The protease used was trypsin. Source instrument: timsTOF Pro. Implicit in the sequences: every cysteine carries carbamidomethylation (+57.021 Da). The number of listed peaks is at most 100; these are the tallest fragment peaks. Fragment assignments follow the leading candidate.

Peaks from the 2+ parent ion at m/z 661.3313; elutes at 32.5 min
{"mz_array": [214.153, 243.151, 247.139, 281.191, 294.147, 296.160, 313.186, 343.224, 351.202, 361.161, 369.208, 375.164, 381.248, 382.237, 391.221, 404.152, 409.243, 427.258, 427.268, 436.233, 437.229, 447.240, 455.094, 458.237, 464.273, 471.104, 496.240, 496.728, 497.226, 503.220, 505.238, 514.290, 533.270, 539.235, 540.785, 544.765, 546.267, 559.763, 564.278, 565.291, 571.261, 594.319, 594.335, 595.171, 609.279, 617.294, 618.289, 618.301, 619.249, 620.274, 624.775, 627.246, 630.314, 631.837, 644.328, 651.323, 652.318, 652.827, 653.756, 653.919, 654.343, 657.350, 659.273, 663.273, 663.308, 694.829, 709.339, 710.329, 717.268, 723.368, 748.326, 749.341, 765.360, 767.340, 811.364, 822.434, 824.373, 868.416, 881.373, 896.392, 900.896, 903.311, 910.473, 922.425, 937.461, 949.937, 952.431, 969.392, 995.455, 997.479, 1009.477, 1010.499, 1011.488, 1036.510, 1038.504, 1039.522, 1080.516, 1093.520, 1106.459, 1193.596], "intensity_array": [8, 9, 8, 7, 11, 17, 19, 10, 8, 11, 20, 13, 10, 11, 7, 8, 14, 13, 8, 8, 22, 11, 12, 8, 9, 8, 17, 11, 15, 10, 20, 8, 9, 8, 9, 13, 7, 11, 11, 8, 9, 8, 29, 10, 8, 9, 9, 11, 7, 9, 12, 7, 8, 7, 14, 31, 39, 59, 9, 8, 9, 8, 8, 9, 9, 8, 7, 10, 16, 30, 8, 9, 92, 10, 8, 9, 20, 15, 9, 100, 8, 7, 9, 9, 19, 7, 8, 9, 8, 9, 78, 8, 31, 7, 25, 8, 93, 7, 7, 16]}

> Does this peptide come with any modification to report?
Negative.

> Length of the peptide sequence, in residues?
The peptide has 11 residues.

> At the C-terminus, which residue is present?
Arginine, written R.

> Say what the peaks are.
{"y3": 436.233, "y4": 564.278, "y5": 651.323, "y6": 765.360, "y7": 896.392, "y8": 1009.477, "y8(2+)": 505.238, "y9": 1080.516, "y10": 1193.596, "b3": 313.186, "y6-NH3": 748.326, "y8-H2O(2+)": 496.240, "y8-NH3(2+)": 496.728, "b3-NH3": 296.160, "b4-NH3": 409.243, "b8-H2O": 868.416, "a2": 214.153, "prec-H2O(2+)": 652.318, "prec-NH3(2+)": 652.827}

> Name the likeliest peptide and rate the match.
- QLALMNSQFNR - 99%

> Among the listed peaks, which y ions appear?
y3, y4, y5, y6, y7, y8, y9 and y10.

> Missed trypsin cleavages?
No missed sites.

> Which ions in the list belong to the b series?
b3.

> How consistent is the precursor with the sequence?
We calculate m/z 661.3377, so the error is -9.7 ppm.